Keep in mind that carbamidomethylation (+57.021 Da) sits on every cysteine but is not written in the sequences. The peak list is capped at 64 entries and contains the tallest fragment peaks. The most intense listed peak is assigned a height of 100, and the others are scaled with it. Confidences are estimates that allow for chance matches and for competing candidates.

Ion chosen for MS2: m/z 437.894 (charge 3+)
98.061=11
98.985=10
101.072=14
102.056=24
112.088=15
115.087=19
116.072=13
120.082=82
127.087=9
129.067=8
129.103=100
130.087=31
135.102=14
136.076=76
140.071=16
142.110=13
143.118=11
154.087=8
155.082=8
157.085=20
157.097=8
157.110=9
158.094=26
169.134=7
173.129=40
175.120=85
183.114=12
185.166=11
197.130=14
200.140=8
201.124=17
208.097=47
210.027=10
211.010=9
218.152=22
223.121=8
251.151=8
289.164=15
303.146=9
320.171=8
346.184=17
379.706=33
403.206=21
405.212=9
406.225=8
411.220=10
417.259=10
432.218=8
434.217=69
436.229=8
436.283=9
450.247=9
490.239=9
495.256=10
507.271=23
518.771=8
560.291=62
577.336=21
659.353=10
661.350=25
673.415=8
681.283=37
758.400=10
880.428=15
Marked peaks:
m/z 175.120: y1 +R
m/z 450.247: y3 +FQ
m/z 507.271: y4 +G
m/z 880.428: y7 +PFE
m/z 518.771: y8^2 +R
m/z 346.184: y8^3
m/z 403.206: b6^2
m/z 157.110: y1-H2O
m/z 158.094: y1-NH3
m/z 490.239: y4-NH3
m/z 432.218: parent-NH3^3
m/z 101.072: Q immonium
m/z 102.056: E immonium
m/z 112.088: R-NH3 immonium
m/z 120.082: F immonium
Potential peptides:
1. KM[Oxidation]RPFEGFQR 0.99
Modified residues: oxidation on M2; Explained intensity: 28%; Bond coverage: 5 of 9; Protein: Heterogeneous nuclear ribonucleoprotein U-like protein 1 (Hnrnpul1, Q8VDM6); Precursor neutral mass: 1310.660 Da

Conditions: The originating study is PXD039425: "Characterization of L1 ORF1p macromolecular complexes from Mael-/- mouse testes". Organism: Mus musculus. Digestion: trypsin. Data were collected with HCD fragmentation on Q Exactive.